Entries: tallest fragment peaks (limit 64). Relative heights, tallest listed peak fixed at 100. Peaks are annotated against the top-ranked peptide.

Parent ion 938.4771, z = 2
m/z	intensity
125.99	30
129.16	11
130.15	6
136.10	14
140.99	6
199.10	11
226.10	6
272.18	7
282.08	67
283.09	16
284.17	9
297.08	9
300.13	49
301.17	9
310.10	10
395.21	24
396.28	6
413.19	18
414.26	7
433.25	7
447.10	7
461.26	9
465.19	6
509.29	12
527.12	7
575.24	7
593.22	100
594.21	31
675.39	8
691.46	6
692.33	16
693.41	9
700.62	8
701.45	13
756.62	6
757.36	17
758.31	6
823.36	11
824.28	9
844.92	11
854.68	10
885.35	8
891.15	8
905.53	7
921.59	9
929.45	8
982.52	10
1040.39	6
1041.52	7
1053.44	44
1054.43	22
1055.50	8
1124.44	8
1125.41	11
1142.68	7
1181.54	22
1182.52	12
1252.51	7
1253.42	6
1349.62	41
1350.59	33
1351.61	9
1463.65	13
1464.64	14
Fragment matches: 310.10: y2 +YK | 593.22: y5 +PGE | 692.33: y6 +V | 1053.44: y9 +PTY | 1124.44: y10 +A | 1181.54: y11 +G | 1252.51: y12 +A | 1349.62: y13 +P | 1463.65: y14 +N | 300.13: b2 +EK(+42.01) | 413.19: b3 +I | 823.36: b8 | 575.24: y5-H2O | 282.08: b2-H2O | 395.21: b3-H2O | 509.29: b4-H2O | 272.18: a2 | 675.39: y13++ or y6-NH3 | 929.45: precursor-H2O++ | 136.10: immonium Y | 594.21: y5 M+1 | 693.41: y6 M+1 | 1054.43: y9 M+1 | 1182.52: y11 M+1 | 1253.42: y12 M+1 | 1350.59: y13 M+1 | 1464.64: y14 M+1
Peptide candidates: {"EK(+42.01)INPAGAPTYVPGEYK": "fairly confident", "(+42.01)-EKINPAGAPTYVPGEYK": "doubtful"}
Localization is not certain.
Formula: C86H130N20O27 | Monoisotopic mass: 1874.9414 Da | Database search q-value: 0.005 | Precursor neutral mass: 1874.940 Da | Stretches of unproven order: E1-K2, P9-Y11, P13-E15, Y16-K17

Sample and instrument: Digestion: trypsin. Tandem mass spectra were obtained on Orbitrap Fusion by means of HCD fragmentation. MS2 resolution: low (0.5 m/z tolerance).